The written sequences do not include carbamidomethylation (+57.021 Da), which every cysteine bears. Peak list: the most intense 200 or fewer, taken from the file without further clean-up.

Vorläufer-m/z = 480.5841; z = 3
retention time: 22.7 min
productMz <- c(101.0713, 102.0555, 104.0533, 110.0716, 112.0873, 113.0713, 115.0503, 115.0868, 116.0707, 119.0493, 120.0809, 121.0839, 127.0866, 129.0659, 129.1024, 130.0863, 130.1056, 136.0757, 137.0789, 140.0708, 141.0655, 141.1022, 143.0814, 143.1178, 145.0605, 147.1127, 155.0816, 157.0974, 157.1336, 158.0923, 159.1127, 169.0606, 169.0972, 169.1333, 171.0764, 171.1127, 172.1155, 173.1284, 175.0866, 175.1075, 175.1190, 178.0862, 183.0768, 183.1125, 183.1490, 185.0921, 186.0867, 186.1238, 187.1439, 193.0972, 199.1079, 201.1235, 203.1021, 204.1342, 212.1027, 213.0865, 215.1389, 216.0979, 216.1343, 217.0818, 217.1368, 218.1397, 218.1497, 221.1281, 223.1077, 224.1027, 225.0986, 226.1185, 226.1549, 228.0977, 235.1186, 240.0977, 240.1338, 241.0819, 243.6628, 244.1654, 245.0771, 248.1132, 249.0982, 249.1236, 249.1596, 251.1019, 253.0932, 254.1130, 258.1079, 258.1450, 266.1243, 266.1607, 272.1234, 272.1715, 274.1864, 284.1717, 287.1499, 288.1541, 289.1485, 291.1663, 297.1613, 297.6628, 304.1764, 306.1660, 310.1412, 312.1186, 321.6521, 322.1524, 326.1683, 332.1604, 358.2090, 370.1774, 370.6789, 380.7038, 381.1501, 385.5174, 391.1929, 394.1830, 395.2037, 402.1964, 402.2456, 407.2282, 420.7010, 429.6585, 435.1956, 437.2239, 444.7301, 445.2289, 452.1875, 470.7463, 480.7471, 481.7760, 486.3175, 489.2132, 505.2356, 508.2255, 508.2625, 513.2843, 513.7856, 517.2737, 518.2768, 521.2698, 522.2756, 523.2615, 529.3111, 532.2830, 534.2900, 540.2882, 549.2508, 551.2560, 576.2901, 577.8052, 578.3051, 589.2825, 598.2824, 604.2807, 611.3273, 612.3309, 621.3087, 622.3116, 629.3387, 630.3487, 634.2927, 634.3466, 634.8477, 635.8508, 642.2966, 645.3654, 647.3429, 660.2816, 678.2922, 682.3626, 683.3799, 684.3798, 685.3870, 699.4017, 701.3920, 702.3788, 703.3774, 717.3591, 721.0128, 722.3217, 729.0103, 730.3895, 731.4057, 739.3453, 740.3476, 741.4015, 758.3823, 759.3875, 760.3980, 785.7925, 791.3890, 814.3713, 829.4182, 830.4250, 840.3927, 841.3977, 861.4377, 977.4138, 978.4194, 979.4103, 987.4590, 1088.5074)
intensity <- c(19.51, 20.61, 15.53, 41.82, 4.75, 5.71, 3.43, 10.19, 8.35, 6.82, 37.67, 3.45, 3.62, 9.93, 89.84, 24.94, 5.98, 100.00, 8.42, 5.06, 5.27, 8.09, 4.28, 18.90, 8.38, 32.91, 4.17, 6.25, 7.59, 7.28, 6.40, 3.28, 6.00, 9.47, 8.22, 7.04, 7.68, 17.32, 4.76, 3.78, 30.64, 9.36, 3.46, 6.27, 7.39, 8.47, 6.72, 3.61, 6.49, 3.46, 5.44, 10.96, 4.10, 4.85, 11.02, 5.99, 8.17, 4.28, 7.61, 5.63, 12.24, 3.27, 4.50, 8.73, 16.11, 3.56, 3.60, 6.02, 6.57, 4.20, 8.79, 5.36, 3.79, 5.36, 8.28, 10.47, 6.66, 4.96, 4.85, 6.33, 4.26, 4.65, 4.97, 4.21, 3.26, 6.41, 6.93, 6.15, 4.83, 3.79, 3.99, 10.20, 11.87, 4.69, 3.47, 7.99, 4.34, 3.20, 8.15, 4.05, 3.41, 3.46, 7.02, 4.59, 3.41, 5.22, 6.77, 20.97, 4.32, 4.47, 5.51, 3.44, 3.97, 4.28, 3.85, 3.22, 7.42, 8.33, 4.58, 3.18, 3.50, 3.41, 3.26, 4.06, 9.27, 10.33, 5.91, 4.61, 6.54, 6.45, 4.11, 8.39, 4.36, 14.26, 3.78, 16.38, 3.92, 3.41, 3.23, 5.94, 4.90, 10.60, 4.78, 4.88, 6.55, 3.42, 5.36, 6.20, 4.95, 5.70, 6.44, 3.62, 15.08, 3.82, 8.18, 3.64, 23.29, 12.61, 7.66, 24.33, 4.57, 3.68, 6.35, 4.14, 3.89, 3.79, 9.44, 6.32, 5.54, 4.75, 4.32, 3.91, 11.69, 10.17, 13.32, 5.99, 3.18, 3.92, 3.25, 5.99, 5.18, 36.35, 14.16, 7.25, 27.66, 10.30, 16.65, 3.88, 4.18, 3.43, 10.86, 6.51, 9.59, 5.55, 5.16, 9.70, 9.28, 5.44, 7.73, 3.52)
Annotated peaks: 129.1024 [y1-H2O], 110.0716 [imm H], 120.0809 [imm F], 147.1127 [y1], 758.3823 [b6], 130.0863 [y1-NH3], 629.3387 [b5], 102.0555 [imm E], 101.0713 [imm Q], 611.3273 [y5], 287.1499 [b2-NH3], 829.4182 [b7], 759.3875 [b6 iso1], 284.1717 [y2], 304.1764 [b2], 830.4250 [b7 iso1], 682.3626 [y6], 266.1607 [y2-H2O], 730.3895 [a6], 130.1056 [y1-H2O iso1], 523.2615 [y4-NH3], 540.2882 [y4], 272.1234 [internal EAA], 112.0873 [imm R-NH3], 288.1541 [b2-NH3 iso1], 254.1130 [internal EAA-H2O], 306.1660 [y5^2+], 395.2037 [y3-NH3], 612.3309 [y5 iso1], 121.0839 [imm F iso1], 326.1683 [internal PID], 522.2756 [y4-H2O]
Proposed sequence: FRPIDEAAQQHK (0.99)
Modifications: none | Monoisotopic mass: 1438.7317 Da | Precursor mass error: -0.9 ppm | Share of listed intensity explained: 27% | Bond coverage: 7 of 11 | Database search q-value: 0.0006 | Neutral mass: 1438.730 Da
Further peaks fit a co-eluting peptide: GAHQNIIPASTGAAK, 3+, precursor 479.26. Ions: 129.0659 [b2], 218.1497 [y2], 266.1243 [b3], 394.1830 [b4], 508.2255 [b5], 534.2900 [y6], 621.3087 [b6], 702.3788 [y8]

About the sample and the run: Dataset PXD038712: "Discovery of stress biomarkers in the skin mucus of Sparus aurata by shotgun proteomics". The sample was taken from Sparus aurata. Sample conditions: material: skin mucus; treatment: hypoxia. The proteins underwent trypsin digestion. The peptides were measured on Q Exactive.